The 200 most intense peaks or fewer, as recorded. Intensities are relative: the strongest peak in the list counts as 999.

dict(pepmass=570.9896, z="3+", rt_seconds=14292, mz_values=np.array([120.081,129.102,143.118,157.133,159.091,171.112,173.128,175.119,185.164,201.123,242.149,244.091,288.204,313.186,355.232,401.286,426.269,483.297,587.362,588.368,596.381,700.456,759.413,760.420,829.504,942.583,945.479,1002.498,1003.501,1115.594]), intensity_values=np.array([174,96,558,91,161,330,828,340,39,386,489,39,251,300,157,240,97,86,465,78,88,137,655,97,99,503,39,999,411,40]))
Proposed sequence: AVALQLLGGEGDWLLR
Chance of being right: 99%
Modifications: none; Precursor mass error: +0.3 ppm; Matched intensity: 72%; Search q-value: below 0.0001; Protein: N-acetyltransferase domain-containing protein (PP_3712, Q88GK9); Neutral mass: 1709.947 Da; Order not shown by the fragments: A1-V2, G9-E10, G11-D12
Explained peaks:
ion	m/z
a2	143.118
W immonium	159.091
b2	171.112
y1	175.119
b3	242.149
GGE internal	244.091
y2	288.204
ALQ internal	313.186
b4	355.232
y3	401.286
ALQL internal	426.269
b5	483.297
y4	587.362
y4 isotope	588.368
b6	596.381
y6	759.413
y6 isotope	760.420
y8	945.479
y9	1002.498
y9 isotope	1003.501
y10	1115.594

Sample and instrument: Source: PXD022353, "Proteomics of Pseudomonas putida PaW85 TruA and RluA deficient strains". Taxonomy: Pseudomonas putida KT2440. Conditions of this sample: strain: PaW85 (KT2440 isogenic); material: whole cells; genotype: rluA deletion; medium: M9 glucose + casamino acids; time: mid-log phase. Proteins were subjected to digestion with trypsin. The peptides were measured on LTQ Orbitrap XL.